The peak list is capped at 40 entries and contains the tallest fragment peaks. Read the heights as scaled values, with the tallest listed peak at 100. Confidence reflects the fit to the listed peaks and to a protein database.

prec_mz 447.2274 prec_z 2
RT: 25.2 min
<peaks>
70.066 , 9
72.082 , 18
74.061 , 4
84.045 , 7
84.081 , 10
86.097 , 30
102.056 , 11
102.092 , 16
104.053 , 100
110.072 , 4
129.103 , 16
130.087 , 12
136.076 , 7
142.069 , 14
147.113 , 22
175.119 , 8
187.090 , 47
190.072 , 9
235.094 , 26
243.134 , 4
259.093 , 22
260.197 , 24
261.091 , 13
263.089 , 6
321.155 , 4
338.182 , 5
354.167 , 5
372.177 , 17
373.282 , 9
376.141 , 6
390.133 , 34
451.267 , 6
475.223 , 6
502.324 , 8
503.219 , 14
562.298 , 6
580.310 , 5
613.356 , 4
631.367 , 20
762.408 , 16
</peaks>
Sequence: MMEEIIK (prob. 0.99)
Modified residues: none | Chemical formula: C38H68N8O12S2 | Theoretical neutral mass: 892.4398 Da | Error: +0.5 ppm | Share of listed intensity explained: 71% | Bond coverage: 6 of 6 | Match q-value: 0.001 | Residues whose order the peaks leave open: none
Annotated peaks:
ion	m/z
imm. E-H2O	84.05
imm. K-NH3	84.08
imm. L/I	86.10
imm. E	102.06
imm. M	104.05
y1-H2O	129.10
y1-NH3	130.09
y1	147.11
a2	235.09
int(EI)	243.13
int(EE)	259.09
y2	260.20
int(ME)	261.09
b2	263.09
int(EEI-H2O)	354.17
int(EEI)	372.18
y3	373.28
int(MEE)	390.13
y4	502.32
int(MEEI)	503.22
y5-H2O	613.36
y5	631.37
y6	762.41

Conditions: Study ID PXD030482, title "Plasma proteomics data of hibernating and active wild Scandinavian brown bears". Sample origin: Ursus arctos arctos. Recorded for this sample: material: blood plasma (EDTA); extract: 50K MWCO filter permeate. The proteins had been digested by trypsin. The instrument in this experiment was Q Exactive HF; ions were fragmented by HCD.